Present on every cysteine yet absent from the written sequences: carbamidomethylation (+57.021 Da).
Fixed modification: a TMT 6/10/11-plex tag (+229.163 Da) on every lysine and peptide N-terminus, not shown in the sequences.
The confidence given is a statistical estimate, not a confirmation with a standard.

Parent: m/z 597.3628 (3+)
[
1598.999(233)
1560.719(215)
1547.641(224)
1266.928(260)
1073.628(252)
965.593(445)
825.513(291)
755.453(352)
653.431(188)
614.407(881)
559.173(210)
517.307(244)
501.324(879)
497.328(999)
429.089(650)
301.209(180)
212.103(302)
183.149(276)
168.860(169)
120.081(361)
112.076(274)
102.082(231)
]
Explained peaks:
755.45,y6
965.59,y8
501.32,b3
614.41,b4
825.51,b6
Top candidate: SALLPNPLELQLPR
Estimated probability: 90%
Modifications: only the fixed ones
Formula: C79[13C]4H141N20[15N]O22
Calculated monoisotopic mass: 1789.0665 Da
Share of listed intensity explained: 35%
Bonds covered: 4 of 13
Source protein: Phosphatidylinositol 3,4,5-trisphosphate 5-phosphatase 2 (Inppl1, Q9WVR3)
Position in protein: 1143-1156
Taxon: Rattus norvegicus
Residues the ladder does not order: S1-L3, P5-N6, P7-L8, E9-R14

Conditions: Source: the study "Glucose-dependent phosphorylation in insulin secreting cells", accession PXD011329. The origin of the sample is Rattus norvegicus. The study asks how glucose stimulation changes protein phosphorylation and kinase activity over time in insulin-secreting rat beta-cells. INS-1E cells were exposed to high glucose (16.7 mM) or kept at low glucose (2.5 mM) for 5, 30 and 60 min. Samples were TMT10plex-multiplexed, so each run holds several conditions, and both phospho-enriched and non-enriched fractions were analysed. Experimental condition: strain: INS-1E; material: cell lysate; medium: Krebs-Ringer bicarbonate HEPES buffer; multiplexed conditions: high glucose 16.7 mM and low glucose 2.5 mM at 5, 30 and 60 min. The protein sample was treated with trypsin for digestion. Data acquired on LTQ Orbitrap Elite.